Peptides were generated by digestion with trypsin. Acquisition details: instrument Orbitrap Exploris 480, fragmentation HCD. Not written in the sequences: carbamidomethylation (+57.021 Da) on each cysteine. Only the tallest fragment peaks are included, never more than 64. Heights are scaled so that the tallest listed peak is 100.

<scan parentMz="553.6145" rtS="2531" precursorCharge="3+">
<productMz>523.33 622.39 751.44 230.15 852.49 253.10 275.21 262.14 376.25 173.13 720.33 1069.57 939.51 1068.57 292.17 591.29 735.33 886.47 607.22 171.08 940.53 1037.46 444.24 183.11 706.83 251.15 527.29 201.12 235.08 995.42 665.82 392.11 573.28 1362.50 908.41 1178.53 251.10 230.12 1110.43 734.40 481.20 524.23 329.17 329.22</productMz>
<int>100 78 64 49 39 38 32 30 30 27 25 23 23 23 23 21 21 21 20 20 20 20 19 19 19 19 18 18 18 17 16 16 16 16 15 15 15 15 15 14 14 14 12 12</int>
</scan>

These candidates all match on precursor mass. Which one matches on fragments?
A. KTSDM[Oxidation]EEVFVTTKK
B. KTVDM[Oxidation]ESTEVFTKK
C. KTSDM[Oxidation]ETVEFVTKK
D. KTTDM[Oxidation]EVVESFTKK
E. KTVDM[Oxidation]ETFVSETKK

Answer: B
Ion types: b and y; matched: 3 for A, 16 for B, 7 for C, 4 for D and 10 for E.

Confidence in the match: 99%
Ions assigned: 173.13 (int TV-CO) | 183.11 (int TV-H2O) | 201.12 (int TV) | 230.15 (b2) | 275.21 (y2) | 329.22 (b3) | 376.25 (y3) | 392.11 (int DM[Oxidation]E) | 444.24 (b4) | 523.33 (y4) | 527.29 (b5-CH4SO) | 573.28 (b5-H2O) | 591.29 (b5) | 622.39 (y5) | 665.82 (y11 2+) | 706.83 (y12-NH3 2+) | 720.33 (b6) | 734.40 (y6-NH3) | 751.44 (y6) | 852.49 (y7) | 908.41 (b8) | 939.51 (y8) | 1037.46 (b9) | 1068.57 (y9) | 1069.57 (y9 13C)